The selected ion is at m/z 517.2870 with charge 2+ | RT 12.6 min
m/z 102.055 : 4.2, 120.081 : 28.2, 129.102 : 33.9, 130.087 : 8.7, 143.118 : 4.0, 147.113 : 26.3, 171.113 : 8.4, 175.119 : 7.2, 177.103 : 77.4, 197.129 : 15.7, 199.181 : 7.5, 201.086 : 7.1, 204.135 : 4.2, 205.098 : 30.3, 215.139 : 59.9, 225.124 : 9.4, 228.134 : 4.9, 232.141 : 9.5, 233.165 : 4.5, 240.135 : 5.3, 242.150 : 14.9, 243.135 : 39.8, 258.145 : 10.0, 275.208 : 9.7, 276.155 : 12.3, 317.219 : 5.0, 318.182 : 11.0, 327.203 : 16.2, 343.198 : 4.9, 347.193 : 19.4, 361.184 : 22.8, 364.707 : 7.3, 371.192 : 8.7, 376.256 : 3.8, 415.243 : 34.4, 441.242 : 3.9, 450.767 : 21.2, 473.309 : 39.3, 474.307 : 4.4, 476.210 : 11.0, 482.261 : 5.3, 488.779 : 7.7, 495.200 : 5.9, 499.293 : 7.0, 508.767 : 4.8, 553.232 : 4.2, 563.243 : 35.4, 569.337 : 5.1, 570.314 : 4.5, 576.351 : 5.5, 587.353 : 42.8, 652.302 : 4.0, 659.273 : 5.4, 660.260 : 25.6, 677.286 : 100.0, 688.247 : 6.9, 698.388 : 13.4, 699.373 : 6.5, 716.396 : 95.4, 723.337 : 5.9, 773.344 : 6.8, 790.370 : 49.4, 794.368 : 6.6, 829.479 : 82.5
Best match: GFIENPTKK (99%)
Mods: none; Formula: C47H76N12O14; Precursor mass error: -0.9 ppm; Intensity explained: 48%; Protein: Glutamyl-tRNA(Gln) amidotransferase subunit E (gatE, Q6LXT2); Protein positions: 549-557; Observed mass: 1032.559 Da
Peak labels: 716.396 (y6) | 829.479 (y7) | 177.103 (a2) | 587.353 (y5) | 473.309 (y4) | 415.243 (y7^2) | 129.102 (y1-H2O) | 205.098 (b2) | 120.081 (imm(F)) | 147.113 (y1) | 327.203 (int PTK) | 698.388 (y6-H2O) | 318.182 (b3) | 275.208 (y2) | 130.087 (y1-NH3) | 488.779 (y8^2) | 699.373 (y6-NH3) | 569.337 (y5-H2O) | 102.055 (imm(E)) | 376.256 (y3)
Probable co-eluting peptide: ELINSDEGR (2+, m/z 516.75): 175.119 (y1) | 232.141 (y2) | 243.135 (b2) | 361.184 (y3) | 476.210 (y4) | 563.243 (y5) | 677.286 (y6) | 790.370 (y7)

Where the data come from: Species listed for the study: Nitratidesulfovibrio vulgaris str. Hildenborough and Methanococcus maripaludis S2. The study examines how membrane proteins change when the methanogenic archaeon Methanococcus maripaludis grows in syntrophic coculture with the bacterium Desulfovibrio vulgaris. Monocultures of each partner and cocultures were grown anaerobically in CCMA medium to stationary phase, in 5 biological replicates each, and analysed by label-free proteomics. Conditions of this sample: treatment: monoculture; material: whole cells; medium: CCMA medium, anaerobic, 37 °C; time: stationary phase. Digestion of the proteins employed trypsin. The fragmentation method was HCD, and the measurements were made on Orbitrap Exploris 480.